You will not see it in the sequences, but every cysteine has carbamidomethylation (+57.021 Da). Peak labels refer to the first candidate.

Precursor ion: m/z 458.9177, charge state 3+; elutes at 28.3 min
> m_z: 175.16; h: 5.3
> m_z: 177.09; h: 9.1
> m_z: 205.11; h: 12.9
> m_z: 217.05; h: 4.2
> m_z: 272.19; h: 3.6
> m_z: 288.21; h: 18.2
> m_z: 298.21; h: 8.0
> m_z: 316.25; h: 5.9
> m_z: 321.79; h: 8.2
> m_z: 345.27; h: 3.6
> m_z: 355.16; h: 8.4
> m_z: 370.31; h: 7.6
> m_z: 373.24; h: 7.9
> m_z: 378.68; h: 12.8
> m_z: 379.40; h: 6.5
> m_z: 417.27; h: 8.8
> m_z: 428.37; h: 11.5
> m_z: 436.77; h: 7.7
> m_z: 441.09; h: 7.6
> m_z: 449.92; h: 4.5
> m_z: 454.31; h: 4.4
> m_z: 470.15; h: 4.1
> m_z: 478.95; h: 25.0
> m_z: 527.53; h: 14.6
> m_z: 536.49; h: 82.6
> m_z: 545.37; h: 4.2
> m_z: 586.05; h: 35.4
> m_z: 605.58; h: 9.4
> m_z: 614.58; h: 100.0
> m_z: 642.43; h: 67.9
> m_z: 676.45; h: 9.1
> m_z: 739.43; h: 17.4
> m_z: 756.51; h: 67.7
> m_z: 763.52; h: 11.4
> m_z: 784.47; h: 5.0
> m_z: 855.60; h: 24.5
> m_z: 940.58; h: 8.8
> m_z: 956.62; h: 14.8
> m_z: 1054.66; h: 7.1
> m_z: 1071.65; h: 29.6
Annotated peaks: 614.58 y11 2+, 536.49 y9 2+, 642.43 y5, 756.51 y6, 586.05 y10 2+, 1071.65 y9, 478.95 y8 2+, 855.60 y7, 288.21 y2, 739.43 y6-NH3, 956.62 y8, 527.53 y9-H2O 2+, 205.11 b2, 378.68 y6 2+, 428.37 y7 2+, 605.58 y11-H2O 2+, 177.09 a2, 417.27 y3, 940.58 b9-H2O, 321.79 y5 2+, 1054.66 y9-NH3, 175.16 y1, 545.37 y4
Proposed peptide: FGVDTVNPKEIR, probability 99%
Modifications: none
Chemical formula: C61H99N17O19
Monoisotopic mass: 1373.7303 Da
Error: +0.7 ppm
Explained intensity: 84%
Bonds covered: 11 of 11
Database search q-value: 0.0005
Residues the ladder does not order: none

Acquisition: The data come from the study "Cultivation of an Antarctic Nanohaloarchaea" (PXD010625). Sample details: run type: fraction series; organism: Candidatus Nanohaloarchaeum antarcticus with Halorubrum lacusprofundi (enrichment co-culture); material: cells (whole cell protein extract); extract: SDS-PAGE gel slice, in-gel trypsin digest; fraction: gel slice 175-315 kDa. The protease here was trypsin. Tandem mass spectra were obtained on Orbitrap Fusion Lumos. Fragment masses are of low resolution, good to about 0.5 m/z.